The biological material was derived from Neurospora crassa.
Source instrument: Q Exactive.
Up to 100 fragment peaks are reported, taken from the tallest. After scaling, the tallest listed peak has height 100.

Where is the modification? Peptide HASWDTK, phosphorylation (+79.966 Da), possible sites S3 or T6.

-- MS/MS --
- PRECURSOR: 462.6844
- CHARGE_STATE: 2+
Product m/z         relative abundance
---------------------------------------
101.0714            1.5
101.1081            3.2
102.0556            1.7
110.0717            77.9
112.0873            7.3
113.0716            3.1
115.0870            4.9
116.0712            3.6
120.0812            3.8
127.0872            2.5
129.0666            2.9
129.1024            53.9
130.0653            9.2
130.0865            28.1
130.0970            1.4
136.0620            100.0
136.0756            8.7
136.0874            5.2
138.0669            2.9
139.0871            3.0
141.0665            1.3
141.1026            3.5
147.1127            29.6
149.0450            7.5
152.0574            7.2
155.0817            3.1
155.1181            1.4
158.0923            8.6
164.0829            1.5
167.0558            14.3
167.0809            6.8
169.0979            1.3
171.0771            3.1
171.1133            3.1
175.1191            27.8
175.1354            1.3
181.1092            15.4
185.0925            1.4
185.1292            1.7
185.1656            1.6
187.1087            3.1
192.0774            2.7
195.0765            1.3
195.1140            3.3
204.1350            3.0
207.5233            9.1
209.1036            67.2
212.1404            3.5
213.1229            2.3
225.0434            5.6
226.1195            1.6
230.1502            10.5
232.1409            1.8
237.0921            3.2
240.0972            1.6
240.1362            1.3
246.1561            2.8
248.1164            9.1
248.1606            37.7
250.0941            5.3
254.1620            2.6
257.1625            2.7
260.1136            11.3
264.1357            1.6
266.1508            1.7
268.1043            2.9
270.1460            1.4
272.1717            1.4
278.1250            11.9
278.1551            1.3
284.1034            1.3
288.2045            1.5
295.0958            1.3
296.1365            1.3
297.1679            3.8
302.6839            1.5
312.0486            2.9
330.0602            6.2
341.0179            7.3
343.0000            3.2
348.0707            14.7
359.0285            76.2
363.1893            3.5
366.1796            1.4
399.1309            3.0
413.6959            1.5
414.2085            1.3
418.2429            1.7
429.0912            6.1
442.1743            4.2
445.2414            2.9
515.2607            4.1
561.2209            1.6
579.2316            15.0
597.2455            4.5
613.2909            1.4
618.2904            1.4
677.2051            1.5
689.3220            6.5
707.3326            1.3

The modification is located at S3, i.e. HAS[Phospho]WDTK. The modification must be on S3, not on T6, to fit y2 at 248.1606, y3 at 363.1893 and b5 at 677.2051.

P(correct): 0.99
Peaks accounted for: imm K = 101.1081, imm H = 110.0717, y1-H2O = 129.1024, y1-NH3 = 130.0865, y1 = 147.1127, a2 = 181.1092, b2 = 209.1036, y2-H2O = 230.1502, y2 = 248.1606, b3-H3PO4 = 278.1250, y3 = 363.1893, p-H3PO4++ = 413.6959, b5-H3PO4 = 579.2316, y5-H3PO4 = 618.2904, b5 = 677.2051, y6-H3PO4 = 689.3220